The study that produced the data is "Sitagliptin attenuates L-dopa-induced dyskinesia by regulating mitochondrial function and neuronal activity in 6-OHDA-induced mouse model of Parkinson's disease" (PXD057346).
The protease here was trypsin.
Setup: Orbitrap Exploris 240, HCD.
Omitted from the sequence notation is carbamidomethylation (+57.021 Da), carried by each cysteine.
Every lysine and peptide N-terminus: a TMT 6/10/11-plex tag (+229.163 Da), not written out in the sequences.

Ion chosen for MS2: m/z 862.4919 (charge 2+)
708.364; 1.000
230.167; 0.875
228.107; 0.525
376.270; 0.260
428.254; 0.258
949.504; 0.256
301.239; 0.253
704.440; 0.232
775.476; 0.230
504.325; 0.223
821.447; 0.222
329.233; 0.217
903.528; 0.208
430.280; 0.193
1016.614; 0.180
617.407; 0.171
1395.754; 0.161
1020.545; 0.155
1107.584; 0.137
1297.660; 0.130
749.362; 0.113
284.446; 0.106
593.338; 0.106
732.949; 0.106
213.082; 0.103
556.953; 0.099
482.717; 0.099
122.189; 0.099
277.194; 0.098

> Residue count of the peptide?
Residue count: 11.

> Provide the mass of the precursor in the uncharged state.
Using (m/z − 1.00728) × 2, the mass is 1722.969 Da.

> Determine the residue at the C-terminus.
That is lysine (K).

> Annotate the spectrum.
cleaved tag 230.17
a1 301.24
b1 329.23
y1 376.27
b2 430.28
y2 504.33
b3 593.34
y3 617.41
y4 704.44
b4 708.36
y5 775.48
b5 821.45
y6 903.53
b6 949.50
y7 1016.61
b7 1020.55
y10 1395.75

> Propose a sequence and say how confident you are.
1. VTYDIQASLQK (confidence 0.99)